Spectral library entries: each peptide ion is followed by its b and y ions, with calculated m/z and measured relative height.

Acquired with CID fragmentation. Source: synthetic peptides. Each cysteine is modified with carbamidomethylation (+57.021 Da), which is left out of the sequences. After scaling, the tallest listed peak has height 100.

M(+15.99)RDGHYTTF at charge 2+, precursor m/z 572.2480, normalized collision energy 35
166.086;3% (y1)
238.600;1% (b4++)
267.134;33% (y2)
304.144;4% (b2)
307.129;18% (b5++)
363.166;1% (y6++)
368.182;10% (y3)
388.661;52% (b6++)
419.171;12% (b3)
439.185;87% (b7++)
476.192;6% (b4)
489.709;100% (b8++)
498.730;12% (y8++)
613.251;83% (b5)
668.304;2% (y5)
725.325;5% (y6)
776.314;71% (b6)
840.352;4% (y7)
877.362;27% (b7)
978.410;1% (b8)
996.453;1% (y8)

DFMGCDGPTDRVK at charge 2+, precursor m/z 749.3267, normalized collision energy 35
246.181;1% (y2)
263.103;6% (b2)
358.208;23% (y6++)
386.719;2% (y7++)
394.143;4% (b3)
402.282;12% (y3)
444.233;1% (y8++)
451.165;5% (b4)
517.309;4% (y4)
524.248;2% (y9++)
552.759;13% (y10++)
611.195;8% (b5)
618.279;29% (y11++)
618.357;29% (y5)
626.740;3% (b11++)
676.274;1% (b12++)
691.813;72% (y12++)
715.410;7% (y6)
726.222;27% (b6)
772.431;100% (y7)
783.244;2% (b7)
880.296;1% (b8)
887.458;10% (y8)
981.344;1% (b9)
1047.489;5% (y9)
1096.371;6% (b10)
1104.510;17% (y10)
1235.551;3% (y11)
1252.472;2% (b11)
1351.541;6% (b12)
1382.619;1% (y12)

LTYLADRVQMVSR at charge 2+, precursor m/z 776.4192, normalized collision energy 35
262.151;5% (y2)
360.197;10% (y6++)
361.219;5% (y3)
378.202;4% (b3)
417.229;3% (b7++)
438.248;100% (y7++)
491.286;2% (b4)
492.260;5% (y4)
495.761;3% (y8++)
531.280;7% (y9++)
562.324;4% (b5)
596.313;2% (b10++)
620.318;15% (y5)
645.847;5% (b11++)
669.353;13% (y11++)
677.350;6% (b6)
689.363;4% (b12++)
719.387;31% (y6)
833.452;9% (b7)
875.488;11% (y7)
932.520;8% (b8)
990.515;2% (y8)
1060.579;9% (b9)
1061.552;8% (y9)
1174.636;1% (y10)
1191.619;8% (b10)
1290.688;10% (b11)
1337.699;1% (y11)
1377.719;9% (b12)

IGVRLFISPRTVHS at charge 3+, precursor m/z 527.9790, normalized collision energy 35
171.113;1% (b2)
222.116;1% (y4++)
243.109;3% (y2)
270.181;1% (b3)
270.187;1% (b5++)
300.167;1% (y5++)
342.177;1% (y3)
343.721;1% (b6++)
348.693;2% (y6++)
392.209;2% (y7++)
400.263;1% (b7++)
426.282;3% (b4)
443.225;3% (y4)
443.779;3% (b8++)
448.751;2% (y8++)
492.305;4% (b9++)
522.285;100% (y9++)
539.366;1% (b5)
570.356;2% (b10++)
578.827;1% (y10++)
599.326;2% (y5)
620.880;6% (b11++)
656.878;29% (y11++)
670.414;95% (b12++)
686.435;6% (b6)
696.379;6% (y6)
706.412;2% (y12++)
734.923;5% (y13++)
738.944;31% (b13++)
783.411;4% (y7)
799.519;3% (b7)
886.551;2% (b8)
896.495;1% (y8)
983.604;1% (b9)
1043.563;1% (y9)

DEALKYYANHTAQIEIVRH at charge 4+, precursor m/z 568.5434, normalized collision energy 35
175.448;1% (y4+++)
218.462;1% (y5+++)
245.077;15% (b2)
256.157;3% (y6+++)
279.150;1% (b5++)
312.178;9% (y2)
316.114;12% (b3)
322.522;1% (y8+++)
327.190;6% (y5++)
356.205;1% (y9+++)
360.682;1% (b6++)
402.524;4% (b10+++)
411.246;52% (y3)
429.198;9% (b4)
436.207;1% (b11+++)
442.213;1% (b7++)
447.761;1% (y7++)
459.886;2% (b12+++)
477.732;2% (b8++)
483.280;8% (y8++)
502.572;10% (b13+++)
517.939;5% (y13+++)
524.330;100% (y4)
533.804;13% (y9++)
534.753;12% (b9++)
540.267;25% (b14+++)
557.293;8% (b5)
572.294;3% (y14+++)
602.333;6% (y10++)
603.283;11% (b10++)
614.992;7% (y15+++)
653.373;76% (y5)
659.355;9% (y11++)
689.325;12% (b12++)
694.873;7% (y12++)
706.032;52% (b18+++)
719.380;2% (y18+++)
720.356;5% (b6)
753.355;71% (b13++)
766.457;10% (y6)
776.405;5% (y13++)
809.897;74% (b14++)
857.937;8% (y14++)
874.418;67% (b15++)
883.420;2% (b7)
894.516;3% (y7)
921.984;1% (y15++)
930.960;3% (b16++)
954.457;3% (b8)
965.553;2% (y8)
978.526;1% (y16++)
980.494;2% (b17++)
1058.545;1% (b18++)
1066.600;1% (y9)
1068.500;2% (b9)
1078.566;2% (y18++)
1203.659;1% (y10)
1205.559;1% (b10)
1306.606;1% (b11)
1317.702;1% (y11)
1377.643;1% (b12)
1388.739;1% (y12)
1505.702;1% (b13)

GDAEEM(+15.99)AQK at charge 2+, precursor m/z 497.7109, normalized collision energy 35
147.113;12% (y1)
173.056;15% (b2)
244.093;25% (b3)
247.126;1% (y4++)
275.171;15% (y2)
346.208;36% (y3)
373.135;35% (b4)
376.168;18% (y6++)
411.687;90% (y7++)
469.200;29% (y8++)
493.244;16% (y4)
622.286;100% (y5)
649.213;28% (b6)
720.250;25% (b7)
751.329;54% (y6)
822.366;13% (y7)
848.309;83% (b8)

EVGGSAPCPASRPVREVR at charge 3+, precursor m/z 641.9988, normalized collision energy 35
202.119;2% (y3++)
229.118;4% (b2)
274.187;27% (y2)
280.169;1% (y4++)
286.140;1% (b3)
343.161;4% (b4)
403.230;2% (y3)
430.193;4% (b5)
456.280;6% (y7++)
501.230;5% (b6)
535.315;7% (y9++)
559.331;6% (y4)
583.841;15% (y10++)
585.272;16% (b12++)
633.798;51% (b13++)
658.399;1% (y5)
683.333;5% (b14++)
712.383;29% (y12++)
758.314;3% (b8)
761.383;12% (b15++)
819.928;18% (y15++)
848.439;100% (y16++)
875.439;12% (b17++)
897.973;4% (y17++)
911.553;2% (y7)
926.404;1% (b10)
998.585;1% (y8)
1013.436;2% (b11)
1069.623;1% (y9)
1166.675;1% (y10)

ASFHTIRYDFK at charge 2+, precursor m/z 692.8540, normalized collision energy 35
294.181;34% (y2)
306.145;1% (b3)
329.171;2% (b6++)
364.690;1% (y5++)
407.222;1% (b7++)
409.208;2% (y3)
421.232;1% (y6++)
443.204;4% (b4)
471.756;1% (y7++)
488.754;1% (b8++)
540.285;14% (y8++)
544.251;5% (b5)
546.267;18% (b9++)
572.271;4% (y4)
613.819;10% (y9++)
619.801;21% (b10++)
657.336;8% (b6)
728.373;8% (y5)
813.437;7% (b7)
841.457;10% (y6)
942.504;17% (y7)
976.500;3% (b8)
1079.563;5% (y8)
1091.527;100% (b9)
1226.632;1% (y9)
1238.595;11% (b10)
1313.664;1% (y10)

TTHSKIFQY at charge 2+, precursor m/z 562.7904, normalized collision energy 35
182.081;3% (y1)
203.103;2% (b2)
214.100;1% (b4++)
278.148;2% (b5++)
310.140;4% (y2)
340.162;4% (b3)
393.213;1% (y6++)
408.224;1% (b7++)
427.194;3% (b4)
457.208;4% (y3)
461.743;100% (y7++)
472.253;27% (b8++)
512.267;5% (y8++)
555.289;3% (b5)
570.292;1% (y4)
668.373;5% (b6)
698.387;4% (y5)
785.419;14% (y6)
815.441;9% (b7)
922.478;7% (y7)
943.500;6% (b8)
1023.526;1% (y8)

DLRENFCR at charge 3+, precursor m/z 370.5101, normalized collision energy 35
168.078;1% (y2++)
175.119;4% (y1)
193.113;1% (b3++)
229.118;14% (b2)
241.613;14% (y3++)
257.635;1% (b4++)
298.634;2% (y4++)
314.656;8% (b5++)
335.150;36% (y2)
363.155;2% (y5++)
385.219;2% (b3)
388.190;11% (b6++)
441.206;100% (y6++)
468.206;1% (b7++)
482.218;14% (y3)
497.748;2% (y7++)
514.262;3% (b4)
596.261;1% (y4)
628.305;6% (b5)
725.304;1% (y5)
775.373;1% (b6)

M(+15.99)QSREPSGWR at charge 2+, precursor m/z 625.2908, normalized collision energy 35
276.101;7% (b2)
301.656;1% (y5++)
361.198;3% (y2)
363.133;2% (b3)
366.177;1% (y6++)
373.169;3% (b6++)
418.220;2% (y3)
444.228;1% (y7++)
445.195;2% (b8++)
487.744;8% (y8++)
505.252;3% (y4)
519.234;9% (b4)
538.235;10% (b9++)
551.773;8% (y9++)
602.305;100% (y5)
648.277;45% (b5)
731.347;12% (y6)
745.330;1% (b6)
832.362;5% (b7)
887.448;1% (y7)
889.383;5% (b8)
974.480;5% (y8)
1075.463;18% (b9)
1102.539;6% (y9)